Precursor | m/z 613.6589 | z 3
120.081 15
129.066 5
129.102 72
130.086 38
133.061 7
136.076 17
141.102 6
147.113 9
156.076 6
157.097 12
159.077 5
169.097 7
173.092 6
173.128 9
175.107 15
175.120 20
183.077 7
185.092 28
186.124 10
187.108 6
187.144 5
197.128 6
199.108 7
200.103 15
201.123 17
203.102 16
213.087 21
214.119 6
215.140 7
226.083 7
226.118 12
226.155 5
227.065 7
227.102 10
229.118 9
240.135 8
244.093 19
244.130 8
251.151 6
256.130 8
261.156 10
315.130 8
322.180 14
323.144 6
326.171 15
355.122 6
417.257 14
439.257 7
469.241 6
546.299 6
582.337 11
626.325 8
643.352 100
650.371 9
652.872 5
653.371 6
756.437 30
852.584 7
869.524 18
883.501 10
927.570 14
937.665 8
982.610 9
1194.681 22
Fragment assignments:
ion	m/z
y1	175.12
y3	417.26
y4	546.30
y5	643.35
y5^2	322.18
y6	756.44
y7	869.52
y8	982.61
y10	1194.68
b2	203.10
y5-NH3	626.33
y11-H2O^2	652.87
b2-H2O	185.09
b3-H2O	256.13
a2	175.11
internal AQD	315.13
internal PDL	326.17
internal PDLL	439.26
internal PENK	469.24
y11-H2O^2 M+1	653.37
Candidate sequences:
* TTAQDQPDLLLPENKR: 0.99
Molecular formula: C78H131N23O28 | Share of listed intensity explained: 42% | Source protein: ATP-dependent 6-phosphofructokinase (AA0117_g11589, A0A177DWL8) | Location: 387-402 | Precursor neutral mass: 1837.955 Da | Order not shown by the fragments: A3-Q6, P7-D8, N14-K15

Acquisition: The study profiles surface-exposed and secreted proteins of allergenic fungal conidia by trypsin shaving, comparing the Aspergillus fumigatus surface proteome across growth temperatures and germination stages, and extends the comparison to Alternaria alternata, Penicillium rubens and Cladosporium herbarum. Recorded for this sample: organism: Alternaria alternata; material: resting conidia. Proteins were subjected to digestion with trypsin. MS used: Q Exactive.